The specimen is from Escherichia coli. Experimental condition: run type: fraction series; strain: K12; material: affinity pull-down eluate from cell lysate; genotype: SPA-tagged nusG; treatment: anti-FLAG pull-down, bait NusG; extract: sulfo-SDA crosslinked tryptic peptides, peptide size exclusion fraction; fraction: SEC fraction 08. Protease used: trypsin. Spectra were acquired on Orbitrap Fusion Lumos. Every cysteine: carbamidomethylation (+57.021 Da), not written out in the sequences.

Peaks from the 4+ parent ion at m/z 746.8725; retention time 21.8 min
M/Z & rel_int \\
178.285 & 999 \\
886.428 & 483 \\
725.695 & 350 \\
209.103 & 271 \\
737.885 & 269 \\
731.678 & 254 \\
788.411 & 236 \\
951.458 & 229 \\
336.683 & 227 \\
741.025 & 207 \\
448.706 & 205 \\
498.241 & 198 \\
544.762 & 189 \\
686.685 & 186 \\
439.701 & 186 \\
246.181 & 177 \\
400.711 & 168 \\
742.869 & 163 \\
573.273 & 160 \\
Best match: HAVIHNQSNGSTYTPLQHIHNGQGAFR (90%)
Modifications: none
Formula: C129H194N44O39
Matched intensity: 35%
Backbone bonds with an ion: 7 of 26
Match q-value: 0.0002
Protein: 2-oxoglutarate dehydrogenase E1 component (sucA, P0AFG5)
Taxon: Escherichia coli
Measured neutral mass: 2983.461 Da
Peak identities:
m/z 209.103: b2
m/z 336.683: b6^2
m/z 400.711: b7^2
m/z 573.273: b11^2
m/z 737.885: y13^2
m/z 788.411: y14^2
m/z 886.428: y8